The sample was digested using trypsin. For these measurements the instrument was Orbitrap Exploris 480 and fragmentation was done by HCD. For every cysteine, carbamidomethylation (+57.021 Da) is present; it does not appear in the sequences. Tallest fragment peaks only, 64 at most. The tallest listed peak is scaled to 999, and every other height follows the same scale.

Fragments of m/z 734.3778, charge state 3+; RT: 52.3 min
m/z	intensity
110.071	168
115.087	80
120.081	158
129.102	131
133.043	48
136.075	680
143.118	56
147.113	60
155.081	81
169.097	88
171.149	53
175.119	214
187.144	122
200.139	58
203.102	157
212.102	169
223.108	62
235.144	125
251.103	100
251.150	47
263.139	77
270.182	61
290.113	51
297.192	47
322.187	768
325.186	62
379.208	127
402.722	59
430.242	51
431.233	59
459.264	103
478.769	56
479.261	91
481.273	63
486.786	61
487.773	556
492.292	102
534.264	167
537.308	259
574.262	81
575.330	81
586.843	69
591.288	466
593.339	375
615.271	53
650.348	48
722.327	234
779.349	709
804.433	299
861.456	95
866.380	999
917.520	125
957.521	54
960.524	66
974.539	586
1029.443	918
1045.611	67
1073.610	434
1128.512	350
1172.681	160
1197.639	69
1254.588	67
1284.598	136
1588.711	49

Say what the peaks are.
* 175.119 = y_1+
* 322.187 = y_2+
* 534.264 = y_4+
* 591.288 = y_5+
* 722.327 = y_6+
* 779.349 = y_7+
* 866.380 = y_8+
* 1029.443 = y_9+
* 1128.512 = y_10+
* 1284.598 = y_12+
* 379.208 = b_3+
* 492.292 = b_4+
* 593.339 = b_5+
* 804.433 = b_7+
* 402.722 = b_7++
* 917.520 = b_8+
* 459.264 = b_8++
* 974.539 = b_9+
* 487.773 = b_9++
* 1073.610 = b_10+
* 537.308 = b_10++
* 1172.681 = b_11+
* 586.843 = b_11++
* 574.262 = y_5-NH3+
* 575.330 = b_5-H2O+
* 957.521 = b_9-NH3+
* 478.769 = b_9-H2O++
* 479.261 = b_9-NH3++
* 1045.611 = a_10+
* 155.081 = internal-GP
* 212.102 = internal-PN
* 223.108 = internal-YS-CO
* 235.144 = internal-VY-CO
* 251.103 = internal-YS
* 251.150 = internal-HL
* 263.139 = internal-VY
* 270.182 = internal-IGV
* 325.186 = internal-PNI
* 481.273 = internal-PNIGV
* 110.071 = imm H
* 120.081 = imm F
* 136.075 = imm Y

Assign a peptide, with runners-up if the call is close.
IQHLTPNIGVVYSGMGPDFR
ID confidence: very strong

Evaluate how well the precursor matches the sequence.
Theoretical m/z 734.3772; mass error +0.8 ppm.